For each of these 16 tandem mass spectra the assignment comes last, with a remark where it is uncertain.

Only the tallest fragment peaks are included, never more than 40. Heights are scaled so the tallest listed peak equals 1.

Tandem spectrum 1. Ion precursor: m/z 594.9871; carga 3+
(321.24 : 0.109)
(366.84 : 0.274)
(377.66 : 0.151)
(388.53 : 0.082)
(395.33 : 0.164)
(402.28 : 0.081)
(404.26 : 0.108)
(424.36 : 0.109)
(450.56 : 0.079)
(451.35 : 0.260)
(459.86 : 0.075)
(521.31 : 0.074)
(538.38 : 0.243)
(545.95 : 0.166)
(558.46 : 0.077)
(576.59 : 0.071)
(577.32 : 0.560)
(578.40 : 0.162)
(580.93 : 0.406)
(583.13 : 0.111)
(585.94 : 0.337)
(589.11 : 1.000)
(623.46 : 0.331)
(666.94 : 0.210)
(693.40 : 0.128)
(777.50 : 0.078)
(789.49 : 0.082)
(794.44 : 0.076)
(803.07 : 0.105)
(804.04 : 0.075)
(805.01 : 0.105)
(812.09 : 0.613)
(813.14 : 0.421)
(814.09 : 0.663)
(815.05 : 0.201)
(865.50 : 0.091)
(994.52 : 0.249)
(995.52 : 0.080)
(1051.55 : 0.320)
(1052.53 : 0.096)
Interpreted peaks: 451.35 (y1), 538.38 (y2), 366.84 (y4++), 789.49 (y5), 395.33 (y5++), 459.86 (y6++), 545.95 (y8++), 693.40 (b4), 794.44 (b5), 865.50 (b6), 994.52 (b7), 1051.55 (b8), 623.46 (b10++), 666.94 (b11++), 521.31 (y2-NH3), 424.36 (b6-H2O++), 585.94 (b9-H2O++), 589.11 (prec-H2O+++), 995.52 (b7 isotope), 1052.53 (b8 isotope)
Top candidate: [+304.2071]-SATETAEGHGSK[+304.2071]
Estimated probability: 0.99
Modified residues: a TMTpro tag on the N-terminus and a TMTpro tag on K12; Precursor error: -0.6 ppm

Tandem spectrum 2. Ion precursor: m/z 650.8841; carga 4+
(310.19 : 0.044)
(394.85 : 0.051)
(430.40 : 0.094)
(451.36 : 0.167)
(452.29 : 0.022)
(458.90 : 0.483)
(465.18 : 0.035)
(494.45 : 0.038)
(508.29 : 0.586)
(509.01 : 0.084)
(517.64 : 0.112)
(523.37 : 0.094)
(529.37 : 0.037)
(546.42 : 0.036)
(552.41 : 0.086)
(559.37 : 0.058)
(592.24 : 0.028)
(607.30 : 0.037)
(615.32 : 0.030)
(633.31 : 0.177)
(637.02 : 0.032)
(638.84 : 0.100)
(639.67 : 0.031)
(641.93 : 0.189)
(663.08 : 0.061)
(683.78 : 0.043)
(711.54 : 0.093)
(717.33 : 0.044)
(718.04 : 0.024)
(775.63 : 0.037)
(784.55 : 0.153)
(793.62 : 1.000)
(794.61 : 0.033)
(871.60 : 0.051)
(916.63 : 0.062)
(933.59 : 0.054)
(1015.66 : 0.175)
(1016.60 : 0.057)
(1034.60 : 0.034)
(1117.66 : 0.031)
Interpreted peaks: 451.36 (y1), 552.41 (y2), 638.84 (y10++), 793.62 (y13++), 871.60 (y15++), 546.42 (b3), 430.40 (b6++), 916.63 (b7), 458.90 (b7++), 1015.66 (b8), 508.29 (b8++), 663.08 (b11++), 711.54 (b12++), 784.55 (y13-H2O++), 452.29 (y1 isotope), 1016.60 (b8 isotope)
Top candidate: [+304.2071]-VAAIEAGVPIVPGTDGPVTTK[+304.2071]
Estimated probability: 0.90
Modified residues: a TMTpro tag on the N-terminus and a TMTpro tag on K21; Precursor error: -0.3 ppm

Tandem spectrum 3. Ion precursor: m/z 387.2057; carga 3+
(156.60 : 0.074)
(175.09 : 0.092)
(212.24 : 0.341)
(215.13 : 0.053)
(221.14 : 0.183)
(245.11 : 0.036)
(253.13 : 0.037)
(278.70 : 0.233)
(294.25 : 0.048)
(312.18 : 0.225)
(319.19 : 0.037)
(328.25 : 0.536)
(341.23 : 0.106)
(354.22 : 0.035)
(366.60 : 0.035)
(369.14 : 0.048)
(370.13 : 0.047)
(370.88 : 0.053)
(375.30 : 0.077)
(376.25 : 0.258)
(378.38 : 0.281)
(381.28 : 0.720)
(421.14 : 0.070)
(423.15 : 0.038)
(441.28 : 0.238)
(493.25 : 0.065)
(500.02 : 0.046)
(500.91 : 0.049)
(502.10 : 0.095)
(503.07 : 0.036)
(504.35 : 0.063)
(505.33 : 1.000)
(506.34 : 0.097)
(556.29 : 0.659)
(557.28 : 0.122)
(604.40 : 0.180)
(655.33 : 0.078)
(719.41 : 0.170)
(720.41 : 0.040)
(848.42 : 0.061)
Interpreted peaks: 175.09 (y1), 312.18 (y2), 156.60 (y2++), 441.28 (y3), 221.14 (y3++), 556.29 (y4), 278.70 (y4++), 655.33 (y5), 328.25 (y5++), 376.25 (b1), 505.33 (b2), 604.40 (b3), 719.41 (b4), 848.42 (b5), 493.25 (b6++), 294.25 (y2-H2O), 423.15 (y3-H2O), 319.19 (y5-H2O++), 381.28 (prec-H2O+++), 506.34 (b2 isotope), 557.28 (y4 isotope), 720.41 (b4 isotope)
Top candidate: [+304.2071]-AEVDEHR
Estimated probability: 0.99
Modified residues: a TMTpro tag on the N-terminus; Precursor error: -0.1 ppm

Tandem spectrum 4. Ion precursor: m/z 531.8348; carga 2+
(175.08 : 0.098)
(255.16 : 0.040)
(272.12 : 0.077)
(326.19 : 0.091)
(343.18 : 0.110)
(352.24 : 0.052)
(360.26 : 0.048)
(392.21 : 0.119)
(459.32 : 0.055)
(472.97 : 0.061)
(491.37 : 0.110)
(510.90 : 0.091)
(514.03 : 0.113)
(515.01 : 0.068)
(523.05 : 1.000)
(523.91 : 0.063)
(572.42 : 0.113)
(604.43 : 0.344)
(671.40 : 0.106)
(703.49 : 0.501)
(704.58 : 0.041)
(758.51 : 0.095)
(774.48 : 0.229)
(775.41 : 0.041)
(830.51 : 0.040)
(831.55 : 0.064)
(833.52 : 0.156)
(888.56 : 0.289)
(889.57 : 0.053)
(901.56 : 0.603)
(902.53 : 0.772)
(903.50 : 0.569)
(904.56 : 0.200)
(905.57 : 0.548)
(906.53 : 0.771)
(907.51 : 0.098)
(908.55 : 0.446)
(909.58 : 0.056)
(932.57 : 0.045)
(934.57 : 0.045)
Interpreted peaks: 175.08 (y1), 360.26 (y3), 459.32 (y4), 572.42 (y5), 671.40 (y6), 392.21 (b1), 491.37 (b2), 604.43 (b3), 703.49 (b4), 774.48 (b5), 888.56 (b6), 272.12 (y2-NH3), 343.18 (y3-NH3), 523.05 (prec-H2O++), 704.58 (b4 isotope), 775.41 (b5 isotope), 889.57 (b6 isotope)
Top candidate: [+304.2071]-SVLVANR
Estimated probability: 0.99
Modified residues: a TMTpro tag on the N-terminus; Precursor error: +3.1 ppm

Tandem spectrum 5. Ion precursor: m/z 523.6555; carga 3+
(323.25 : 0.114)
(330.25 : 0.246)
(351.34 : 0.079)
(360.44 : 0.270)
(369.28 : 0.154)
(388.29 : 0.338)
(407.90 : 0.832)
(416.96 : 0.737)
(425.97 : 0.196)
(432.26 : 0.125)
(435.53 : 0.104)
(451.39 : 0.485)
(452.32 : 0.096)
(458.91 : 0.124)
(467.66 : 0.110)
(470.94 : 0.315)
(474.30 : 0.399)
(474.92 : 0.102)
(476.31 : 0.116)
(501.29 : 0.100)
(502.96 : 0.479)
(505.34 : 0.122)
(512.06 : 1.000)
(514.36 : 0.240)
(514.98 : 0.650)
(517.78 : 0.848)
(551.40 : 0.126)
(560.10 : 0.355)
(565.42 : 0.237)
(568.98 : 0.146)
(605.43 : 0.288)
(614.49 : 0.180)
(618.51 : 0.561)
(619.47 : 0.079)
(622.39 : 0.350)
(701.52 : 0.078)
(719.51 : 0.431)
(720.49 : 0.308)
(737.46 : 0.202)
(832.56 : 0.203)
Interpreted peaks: 451.39 (y1), 565.42 (y2), 622.39 (y3), 737.46 (y4), 369.28 (y4++), 425.97 (y5++), 476.31 (y6++), 505.34 (b2), 618.51 (b3), 719.51 (b4), 832.56 (b5), 416.96 (b5++), 474.30 (b6++), 502.96 (b7++), 560.10 (b8++), 605.43 (y3-NH3), 701.52 (b4-H2O), 351.34 (b4-H2O++), 407.90 (b5-H2O++), 360.44 (b4++ or y4-H2O++), 517.78 (prec-H2O+++), 452.32 (y1 isotope), 619.47 (b3 isotope)
Top candidate: [+304.2071]-SIITLDGNK[+304.2071]
Estimated probability: 0.99
Modified residues: a TMTpro tag on the N-terminus and a TMTpro tag on K9; Precursor error: +1.0 ppm

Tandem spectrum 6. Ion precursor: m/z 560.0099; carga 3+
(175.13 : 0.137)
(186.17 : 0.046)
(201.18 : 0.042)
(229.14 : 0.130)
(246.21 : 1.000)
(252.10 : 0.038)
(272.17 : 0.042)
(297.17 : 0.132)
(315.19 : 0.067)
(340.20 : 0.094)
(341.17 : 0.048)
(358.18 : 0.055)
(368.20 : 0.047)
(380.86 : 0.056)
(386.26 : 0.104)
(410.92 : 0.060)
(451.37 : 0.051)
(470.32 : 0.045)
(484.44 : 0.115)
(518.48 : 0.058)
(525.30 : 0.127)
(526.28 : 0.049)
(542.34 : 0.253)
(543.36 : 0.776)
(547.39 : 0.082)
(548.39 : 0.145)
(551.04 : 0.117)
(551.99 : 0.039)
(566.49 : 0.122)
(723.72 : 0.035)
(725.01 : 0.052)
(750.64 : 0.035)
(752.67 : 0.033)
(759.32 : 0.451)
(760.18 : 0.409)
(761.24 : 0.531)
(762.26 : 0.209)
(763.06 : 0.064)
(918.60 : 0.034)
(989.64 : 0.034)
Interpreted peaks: 451.37 (y1), 918.60 (y6), 566.49 (y8++), 547.39 (b2), 380.86 (b4++), 484.44 (b7-H2O++)
Top candidate: [+304.2071]-IEGRPGAELK[+304.2071]
Estimated probability: 0.85
Modified residues: a TMTpro tag on the N-terminus and a TMTpro tag on K10; Precursor error: +0.5 ppm

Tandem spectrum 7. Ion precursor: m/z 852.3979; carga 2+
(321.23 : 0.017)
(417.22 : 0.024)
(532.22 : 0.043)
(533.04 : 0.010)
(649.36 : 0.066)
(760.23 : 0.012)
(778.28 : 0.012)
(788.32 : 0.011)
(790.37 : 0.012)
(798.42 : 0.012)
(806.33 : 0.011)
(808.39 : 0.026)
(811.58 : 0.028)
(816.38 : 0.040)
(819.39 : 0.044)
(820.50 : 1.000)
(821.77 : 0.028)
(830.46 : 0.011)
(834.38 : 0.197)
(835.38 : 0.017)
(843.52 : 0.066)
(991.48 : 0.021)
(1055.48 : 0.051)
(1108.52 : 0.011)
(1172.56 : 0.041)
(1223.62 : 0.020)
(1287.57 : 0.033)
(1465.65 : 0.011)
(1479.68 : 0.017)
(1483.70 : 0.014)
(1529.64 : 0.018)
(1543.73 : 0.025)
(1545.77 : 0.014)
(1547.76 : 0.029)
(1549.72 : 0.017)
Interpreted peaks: 417.22 (y3), 532.22 (y4), 1055.48 (y8), 649.36 (b4), 1172.56 (b8), 1287.57 (b9), 1529.64 (b11), 843.52 (prec-H2O++), 533.04 (y4 isotope)
Top candidate: [+304.2071]-GATDNFM[+15.9949]DDIER
Estimated probability: 0.90
Modified residues: a TMTpro tag on the N-terminus and oxidation on M7; Precursor error: +1.1 ppm

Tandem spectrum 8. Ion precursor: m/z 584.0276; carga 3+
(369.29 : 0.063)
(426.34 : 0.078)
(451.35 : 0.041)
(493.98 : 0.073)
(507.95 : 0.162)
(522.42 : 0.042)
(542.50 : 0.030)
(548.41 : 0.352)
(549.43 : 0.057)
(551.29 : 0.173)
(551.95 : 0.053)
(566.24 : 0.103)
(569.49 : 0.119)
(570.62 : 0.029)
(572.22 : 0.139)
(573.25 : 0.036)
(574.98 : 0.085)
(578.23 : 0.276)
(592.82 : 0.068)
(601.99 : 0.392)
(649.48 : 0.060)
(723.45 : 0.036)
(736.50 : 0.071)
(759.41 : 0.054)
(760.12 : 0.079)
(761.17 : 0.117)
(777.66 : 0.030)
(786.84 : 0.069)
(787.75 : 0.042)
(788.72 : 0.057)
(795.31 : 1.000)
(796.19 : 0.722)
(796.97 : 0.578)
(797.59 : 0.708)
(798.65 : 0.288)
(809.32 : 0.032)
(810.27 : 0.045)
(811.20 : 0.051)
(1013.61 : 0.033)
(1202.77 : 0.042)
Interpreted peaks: 451.35 (y1), 548.41 (y2), 649.48 (y3), 736.50 (y4), 1013.61 (y6), 426.34 (b2++), 551.29 (b4++), 1202.77 (b5), 601.99 (b5++), 542.50 (b4-H2O++), 578.23 (prec-H2O+++), 549.43 (y2 isotope)
Top candidate: [+304.2071]-K[+304.2071]NYSTPK[+304.2071]
Estimated probability: 0.99
Modified residues: a TMTpro tag on the N-terminus, a TMTpro tag on K1 and a TMTpro tag on K7; Precursor error: +0.2 ppm

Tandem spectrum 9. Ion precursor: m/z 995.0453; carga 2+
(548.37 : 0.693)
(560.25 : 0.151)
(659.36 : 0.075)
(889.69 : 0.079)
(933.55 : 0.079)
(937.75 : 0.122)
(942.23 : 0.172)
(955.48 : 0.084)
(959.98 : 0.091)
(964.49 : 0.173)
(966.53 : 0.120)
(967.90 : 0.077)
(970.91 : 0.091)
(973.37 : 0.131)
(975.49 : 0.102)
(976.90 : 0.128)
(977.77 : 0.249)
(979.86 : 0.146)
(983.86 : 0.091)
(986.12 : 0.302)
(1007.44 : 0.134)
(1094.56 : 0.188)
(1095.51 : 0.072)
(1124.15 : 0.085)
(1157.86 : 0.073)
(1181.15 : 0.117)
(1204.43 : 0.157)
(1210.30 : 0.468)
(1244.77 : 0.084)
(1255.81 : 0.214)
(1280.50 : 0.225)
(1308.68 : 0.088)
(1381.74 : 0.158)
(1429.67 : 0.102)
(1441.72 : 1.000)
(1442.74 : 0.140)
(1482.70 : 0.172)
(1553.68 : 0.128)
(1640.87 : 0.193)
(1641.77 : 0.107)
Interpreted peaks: 548.37 (y2), 966.53 (b5), 1441.72 (b10), 1308.68 (b9-H2O), 986.12 (prec-H2O++), 1442.74 (b10 isotope)
Top candidate: [+304.2071]-EQQYISSSVDPK[+304.2071]
Estimated probability: 0.60

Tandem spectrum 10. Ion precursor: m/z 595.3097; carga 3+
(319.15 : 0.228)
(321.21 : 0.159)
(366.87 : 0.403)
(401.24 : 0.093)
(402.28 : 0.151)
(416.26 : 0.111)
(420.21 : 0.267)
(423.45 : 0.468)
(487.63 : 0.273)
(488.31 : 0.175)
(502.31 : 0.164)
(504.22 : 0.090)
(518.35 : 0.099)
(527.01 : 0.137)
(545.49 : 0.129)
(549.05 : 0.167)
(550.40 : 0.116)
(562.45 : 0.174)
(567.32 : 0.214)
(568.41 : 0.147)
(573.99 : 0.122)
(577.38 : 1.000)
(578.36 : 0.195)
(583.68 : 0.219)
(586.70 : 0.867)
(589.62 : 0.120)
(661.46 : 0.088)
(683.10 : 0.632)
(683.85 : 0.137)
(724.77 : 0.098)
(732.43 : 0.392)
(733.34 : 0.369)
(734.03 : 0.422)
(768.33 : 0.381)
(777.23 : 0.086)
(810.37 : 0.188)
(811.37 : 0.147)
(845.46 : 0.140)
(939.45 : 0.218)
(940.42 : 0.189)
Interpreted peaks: 319.15 (y3), 420.21 (y4), 567.32 (y5), 810.37 (y7), 939.45 (y8), 527.01 (y9++), 562.45 (y10++), 661.46 (b3), 732.43 (b4), 366.87 (b4++), 845.46 (b5), 423.45 (b5++), 545.49 (b7++), 683.10 (b9++), 777.23 (b11++), 589.62 (prec-H2O+++)
Top candidate: [+304.2071]-VEQALEDQFTSGR
Estimated probability: 0.99
Modified residues: a TMTpro tag on the N-terminus; Precursor error: -0.0 ppm

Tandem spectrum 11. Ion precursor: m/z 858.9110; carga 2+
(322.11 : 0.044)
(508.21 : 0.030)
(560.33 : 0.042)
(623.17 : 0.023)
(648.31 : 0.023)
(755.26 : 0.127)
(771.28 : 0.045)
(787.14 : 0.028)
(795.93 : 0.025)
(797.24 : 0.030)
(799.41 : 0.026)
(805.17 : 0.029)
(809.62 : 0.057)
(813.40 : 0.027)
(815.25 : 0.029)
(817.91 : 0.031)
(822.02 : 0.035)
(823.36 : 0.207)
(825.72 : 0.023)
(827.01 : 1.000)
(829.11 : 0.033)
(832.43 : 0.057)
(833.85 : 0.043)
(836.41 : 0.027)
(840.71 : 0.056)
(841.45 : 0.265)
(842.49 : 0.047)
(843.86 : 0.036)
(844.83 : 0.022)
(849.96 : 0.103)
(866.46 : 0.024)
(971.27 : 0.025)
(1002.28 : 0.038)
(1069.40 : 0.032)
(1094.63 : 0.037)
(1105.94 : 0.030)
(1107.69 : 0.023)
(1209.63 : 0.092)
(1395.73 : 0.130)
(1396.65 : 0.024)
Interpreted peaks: 322.11 (y2), 508.21 (y4), 623.17 (y5), 1069.40 (y9), 648.31 (b3), 866.46 (b5), 1094.63 (b7), 1209.63 (b8), 1395.73 (b10), 849.96 (prec-H2O++), 1396.65 (b10 isotope)
Top candidate: [+304.2071]-TLESMVEDADM[+15.9949]R
Estimated probability: 0.90
Modified residues: a TMTpro tag on the N-terminus and oxidation on M11; Precursor error: +2.5 ppm

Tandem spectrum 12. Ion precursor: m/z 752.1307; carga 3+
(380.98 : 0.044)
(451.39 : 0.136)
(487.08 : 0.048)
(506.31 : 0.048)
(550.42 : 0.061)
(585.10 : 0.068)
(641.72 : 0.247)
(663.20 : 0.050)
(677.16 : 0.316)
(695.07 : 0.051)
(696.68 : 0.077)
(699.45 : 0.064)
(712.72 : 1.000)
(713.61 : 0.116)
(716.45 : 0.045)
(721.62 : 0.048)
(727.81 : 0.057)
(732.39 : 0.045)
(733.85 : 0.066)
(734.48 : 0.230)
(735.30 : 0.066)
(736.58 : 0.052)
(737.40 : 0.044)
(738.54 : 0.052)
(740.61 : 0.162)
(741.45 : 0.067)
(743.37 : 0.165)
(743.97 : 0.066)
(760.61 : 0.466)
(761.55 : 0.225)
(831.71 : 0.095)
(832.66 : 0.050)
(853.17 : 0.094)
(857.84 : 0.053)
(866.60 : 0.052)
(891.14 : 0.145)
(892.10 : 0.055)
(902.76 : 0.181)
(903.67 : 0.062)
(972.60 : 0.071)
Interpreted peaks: 451.39 (y1), 760.61 (y4), 380.98 (y4++), 831.71 (y5), 972.60 (b7), 641.72 (b10++), 677.16 (b11++), 712.72 (b12++), 853.17 (b15++), 902.76 (y6 or b16++), 761.55 (y4 isotope), 832.66 (y5 isotope)
Top candidate: [+304.2071]-TTAVHSAPVLAAAPIVK[+304.2071]
Estimated probability: 0.99
Modified residues: a TMTpro tag on the N-terminus and a TMTpro tag on K17; Precursor error: -0.1 ppm

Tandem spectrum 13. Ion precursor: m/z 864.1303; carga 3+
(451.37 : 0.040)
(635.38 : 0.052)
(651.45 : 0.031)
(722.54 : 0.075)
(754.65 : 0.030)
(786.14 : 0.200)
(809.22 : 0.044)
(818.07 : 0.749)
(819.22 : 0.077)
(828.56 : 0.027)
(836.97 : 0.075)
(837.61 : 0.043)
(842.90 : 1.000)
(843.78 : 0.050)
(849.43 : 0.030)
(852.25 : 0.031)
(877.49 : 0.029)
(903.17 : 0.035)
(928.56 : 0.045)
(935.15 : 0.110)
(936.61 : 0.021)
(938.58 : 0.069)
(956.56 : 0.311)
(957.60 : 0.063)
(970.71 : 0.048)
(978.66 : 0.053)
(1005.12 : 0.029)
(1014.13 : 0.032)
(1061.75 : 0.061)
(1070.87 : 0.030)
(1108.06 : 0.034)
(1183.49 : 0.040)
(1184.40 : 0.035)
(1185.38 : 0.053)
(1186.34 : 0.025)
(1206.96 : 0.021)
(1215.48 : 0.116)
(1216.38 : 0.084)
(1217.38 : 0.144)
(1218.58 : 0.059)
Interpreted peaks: 451.37 (y1), 651.45 (y3), 722.54 (y4), 837.61 (y5), 936.61 (y6), 818.07 (y12++), 978.66 (y15++), 1108.06 (y18++), 635.38 (b4), 956.56 (b7), 754.65 (b12++), 935.15 (b15++), 970.71 (b16++), 1014.13 (b17++), 938.58 (b7-H2O), 928.56 (a7), 957.60 (b7 isotope)
Top candidate: [+304.2071]-ASATPSHPPTQQM[+15.9949]VDASIK[+304.2071]
Estimated probability: 0.99
Modified residues: a TMTpro tag on the N-terminus, oxidation on M13 and a TMTpro tag on K19; Precursor error: -1.0 ppm

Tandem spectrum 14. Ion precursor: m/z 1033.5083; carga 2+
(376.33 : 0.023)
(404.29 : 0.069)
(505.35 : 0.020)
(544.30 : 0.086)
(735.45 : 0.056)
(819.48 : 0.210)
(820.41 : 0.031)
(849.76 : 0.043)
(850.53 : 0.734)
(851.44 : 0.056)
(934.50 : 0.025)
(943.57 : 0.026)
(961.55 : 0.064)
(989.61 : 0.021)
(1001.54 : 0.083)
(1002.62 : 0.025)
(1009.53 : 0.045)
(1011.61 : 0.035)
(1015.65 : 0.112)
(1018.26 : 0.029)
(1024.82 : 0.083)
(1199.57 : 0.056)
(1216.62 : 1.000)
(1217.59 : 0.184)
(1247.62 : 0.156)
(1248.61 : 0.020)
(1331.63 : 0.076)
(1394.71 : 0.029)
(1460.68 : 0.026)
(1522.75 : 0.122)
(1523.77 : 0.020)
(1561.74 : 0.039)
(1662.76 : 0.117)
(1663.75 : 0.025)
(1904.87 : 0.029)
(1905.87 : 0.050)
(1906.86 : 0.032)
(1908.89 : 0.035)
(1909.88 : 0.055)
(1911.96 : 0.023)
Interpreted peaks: 544.30 (y5), 819.48 (y7), 934.50 (y8), 1216.62 (y11), 1331.63 (y12), 1460.68 (y13), 1561.74 (y14), 1662.76 (y15), 404.29 (b1), 505.35 (b2), 735.45 (b4), 850.53 (b5), 1247.62 (b9), 1394.71 (b10), 1522.75 (b11), 1199.57 (y11-NH3), 1001.54 (b7-NH3), 376.33 (a1), 1024.82 (prec-H2O++), 820.41 (y7 isotope), 851.44 (b5 isotope), 1002.62 (b7-NH3 isotope), 1217.59 (y11 isotope), 1248.61 (b9 isotope), 1523.77 (b11 isotope), 1663.75 (y15 isotope)
Top candidate: [+304.2071]-VTTEDPANDFQPNTGR
Estimated probability: 0.99
Modified residues: a TMTpro tag on the N-terminus; Precursor error: -0.8 ppm

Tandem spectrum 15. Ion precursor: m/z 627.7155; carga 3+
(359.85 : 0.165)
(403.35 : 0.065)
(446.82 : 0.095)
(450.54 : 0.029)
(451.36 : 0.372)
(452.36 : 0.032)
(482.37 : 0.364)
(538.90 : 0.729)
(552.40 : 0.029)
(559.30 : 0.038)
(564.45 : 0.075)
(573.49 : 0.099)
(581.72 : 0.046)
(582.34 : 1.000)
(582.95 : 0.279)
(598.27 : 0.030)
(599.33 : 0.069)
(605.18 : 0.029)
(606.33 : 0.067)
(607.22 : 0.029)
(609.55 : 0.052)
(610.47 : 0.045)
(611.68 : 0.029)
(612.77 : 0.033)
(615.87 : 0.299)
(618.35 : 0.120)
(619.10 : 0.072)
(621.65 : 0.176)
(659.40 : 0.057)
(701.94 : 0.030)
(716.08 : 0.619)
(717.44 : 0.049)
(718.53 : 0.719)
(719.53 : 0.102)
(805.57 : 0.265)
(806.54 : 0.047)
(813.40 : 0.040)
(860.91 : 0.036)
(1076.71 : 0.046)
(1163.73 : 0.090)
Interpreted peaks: 451.36 (y1), 564.45 (y2), 718.53 (y4), 359.85 (y4++), 805.57 (y5), 403.35 (y5++), 615.87 (y10++), 701.94 (y12++), 446.82 (b7++), 482.37 (b8++), 1076.71 (b9), 538.90 (b9++), 1163.73 (b10), 582.34 (b10++), 659.40 (b12++), 716.08 (b13++), 573.49 (b10-H2O++), 552.40 (a3), 452.36 (y1 isotope), 719.53 (y4 isotope), 806.54 (y5 isotope)
Top candidate: [+304.2071]-SSTAAVAAISPGIK[+304.2071]
Estimated probability: 0.99
Modified residues: a TMTpro tag on the N-terminus and a TMTpro tag on K14; Precursor error: +1.0 ppm

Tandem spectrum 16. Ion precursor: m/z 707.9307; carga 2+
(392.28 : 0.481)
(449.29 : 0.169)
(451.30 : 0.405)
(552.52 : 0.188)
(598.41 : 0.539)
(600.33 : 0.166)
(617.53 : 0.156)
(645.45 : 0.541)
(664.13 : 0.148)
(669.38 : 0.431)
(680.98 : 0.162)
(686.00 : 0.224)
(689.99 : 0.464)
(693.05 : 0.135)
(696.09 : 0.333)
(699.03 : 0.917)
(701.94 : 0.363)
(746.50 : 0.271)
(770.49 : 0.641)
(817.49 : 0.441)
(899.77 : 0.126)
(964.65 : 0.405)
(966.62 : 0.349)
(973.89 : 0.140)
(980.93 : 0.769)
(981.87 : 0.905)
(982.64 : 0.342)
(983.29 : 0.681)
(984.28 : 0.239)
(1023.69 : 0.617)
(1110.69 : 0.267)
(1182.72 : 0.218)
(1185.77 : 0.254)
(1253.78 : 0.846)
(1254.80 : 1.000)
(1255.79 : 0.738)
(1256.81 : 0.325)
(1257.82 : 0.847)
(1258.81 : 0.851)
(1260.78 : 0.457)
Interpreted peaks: 451.30 (y1), 598.41 (y2), 669.38 (y3), 770.49 (y4), 966.62 (y6), 1023.69 (y7), 392.28 (b1), 449.29 (b2), 645.45 (b4), 746.50 (b5), 817.49 (b6), 964.65 (b7), 699.03 (prec-H2O++)
Top candidate: [+304.2071]-SGPVTAFK[+304.2071]
Estimated probability: 0.99
Modified residues: a TMTpro tag on the N-terminus and a TMTpro tag on K8; Precursor error: -0.6 ppm

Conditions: This one is from Drosophila melanogaster. Conditions of this sample: material: larval brain; extract: streptavidin pull-down of biotinylated proteins. Enzymatic digestion was performed using trypsin. Instrument used: Orbitrap Fusion Lumos. Fragmentation used: CID. Fragments were measured at unit resolution, so match them within 0.5 m/z.